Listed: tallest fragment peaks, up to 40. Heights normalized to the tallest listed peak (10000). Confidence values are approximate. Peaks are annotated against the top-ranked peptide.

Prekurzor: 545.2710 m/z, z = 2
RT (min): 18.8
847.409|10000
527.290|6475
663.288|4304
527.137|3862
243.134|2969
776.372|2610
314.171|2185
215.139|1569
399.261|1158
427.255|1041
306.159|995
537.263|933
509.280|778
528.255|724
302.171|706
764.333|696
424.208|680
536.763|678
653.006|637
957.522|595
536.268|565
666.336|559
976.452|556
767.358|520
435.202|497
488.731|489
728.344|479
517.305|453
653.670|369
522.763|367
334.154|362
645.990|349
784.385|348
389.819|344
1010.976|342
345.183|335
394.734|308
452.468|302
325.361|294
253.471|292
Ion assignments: y2 = 306.16 | y3 = 435.20 | y5 = 663.29 | y6 = 776.37 | y7 = 847.41 | y7^2 = 424.21 | y8 = 976.45 | y8^2 = 488.73 | b2 = 243.13 | b3 = 314.17 | b4 = 427.26 | b7 = 784.39 | b7-NH3 = 767.36 | a2 = 215.14 | a4 = 399.26 | parent-H2O^2 = 536.27 | parent-NH3^2 = 536.76
Best hit: IEAINNEMR
Certainty: high, 99%
Alternatives: none
Modifications: none | Elemental formula: C44H76N14O16S | Monoisotopic mass: 1088.5284 Da | Precursor mass error: -0.9 ppm | Matched intensity: 60%

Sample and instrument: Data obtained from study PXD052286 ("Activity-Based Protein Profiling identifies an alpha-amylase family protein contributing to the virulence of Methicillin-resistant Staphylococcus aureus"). The sample was sourced from Staphylococcus aureus. Sample conditions: strain: USA300 JE2; material: cells; medium: tryptic soy agar with 100 mM MgCl2; time: 24 h growth; extract: streptavidin enrichment of probe-labelled proteins. Peptides were generated by digestion with trypsin. Setup: LTQ Orbitrap, CID.